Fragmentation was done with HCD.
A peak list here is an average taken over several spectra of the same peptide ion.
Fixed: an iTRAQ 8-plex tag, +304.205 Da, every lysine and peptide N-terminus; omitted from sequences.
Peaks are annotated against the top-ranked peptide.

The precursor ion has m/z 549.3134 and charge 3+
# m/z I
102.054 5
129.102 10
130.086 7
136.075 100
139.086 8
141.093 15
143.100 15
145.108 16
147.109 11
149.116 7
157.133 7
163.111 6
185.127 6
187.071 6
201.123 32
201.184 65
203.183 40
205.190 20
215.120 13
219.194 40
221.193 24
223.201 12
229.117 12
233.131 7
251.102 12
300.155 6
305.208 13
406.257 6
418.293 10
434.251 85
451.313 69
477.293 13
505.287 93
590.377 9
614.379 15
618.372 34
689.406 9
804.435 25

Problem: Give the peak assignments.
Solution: [(102.054, "immonium E"), (136.075, "immonium Y"), (157.133, "internal-AL-28"), (185.127, "internal-AL"), (187.071, "internal-AD"), (201.123, "internal-DL-28"), (229.117, "internal-DL"), (300.155, "internal-LAD"), (305.208, "tag ion"), (406.257, "a1"), (434.251, "b1"), (451.313, "y1"), (477.293, "a2"), (505.287, "b2"), (590.377, "a3"), (614.379, "y2"), (618.372, "b3"), (689.406, "b4"), (804.435, "b5")]

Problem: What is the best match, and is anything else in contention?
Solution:
- EALADLDYK, probability 0.99

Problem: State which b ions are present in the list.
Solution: b1, b2, b3, b4 and b5.

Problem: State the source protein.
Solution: 1-deoxy-D-xylulose 5-phosphate reductoisomerase, chloroplastic (DXR, Q9XFS9), residues 146 to 154.

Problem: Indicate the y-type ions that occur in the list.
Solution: y1 and y2.